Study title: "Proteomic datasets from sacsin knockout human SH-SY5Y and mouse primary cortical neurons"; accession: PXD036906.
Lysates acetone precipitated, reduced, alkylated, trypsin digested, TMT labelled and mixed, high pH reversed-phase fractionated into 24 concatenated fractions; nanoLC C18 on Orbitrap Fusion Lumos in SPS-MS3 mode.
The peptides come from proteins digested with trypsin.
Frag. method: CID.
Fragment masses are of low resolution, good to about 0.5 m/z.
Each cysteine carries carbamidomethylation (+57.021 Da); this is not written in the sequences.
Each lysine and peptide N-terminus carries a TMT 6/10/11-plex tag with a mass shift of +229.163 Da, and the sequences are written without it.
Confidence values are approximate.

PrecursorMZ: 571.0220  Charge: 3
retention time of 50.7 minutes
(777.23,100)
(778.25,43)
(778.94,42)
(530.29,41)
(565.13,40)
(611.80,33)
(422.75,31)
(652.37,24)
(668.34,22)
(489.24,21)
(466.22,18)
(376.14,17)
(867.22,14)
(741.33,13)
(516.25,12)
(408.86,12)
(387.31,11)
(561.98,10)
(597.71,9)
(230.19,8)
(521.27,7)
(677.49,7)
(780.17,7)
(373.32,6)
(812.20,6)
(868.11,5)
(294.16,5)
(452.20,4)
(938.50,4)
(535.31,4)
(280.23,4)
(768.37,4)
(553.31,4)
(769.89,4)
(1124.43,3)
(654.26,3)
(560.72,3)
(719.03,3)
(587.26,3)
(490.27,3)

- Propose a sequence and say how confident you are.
  KWASQYLK (99%)

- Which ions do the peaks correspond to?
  {"294.16": "b1²⁺", "376.14": "y1", "387.31": "b2²⁺", "422.75": "b3²⁺", "466.22": "b4²⁺", "489.24": "y2", "490.27": "y2+i", "521.27": "b5-H2O²⁺", "530.29": "b5²⁺", "565.13": "precursor-H2O³⁺", "587.26": "b1", "611.80": "b6²⁺", "652.37": "y3", "668.34": "b7²⁺", "867.22": "y5", "868.11": "y5+i", "938.50": "y6", "1124.43": "y7"}

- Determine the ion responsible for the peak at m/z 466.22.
  m/z 466.22, ion b4²⁺, the first 4 residues (KWAS), charge 2+.

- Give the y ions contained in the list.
  y1, y2, y3, y5, y6 and y7.

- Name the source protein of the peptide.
  Endoplasmic reticulum resident protein 29 (Erp29, P57759), residues 199 to 206.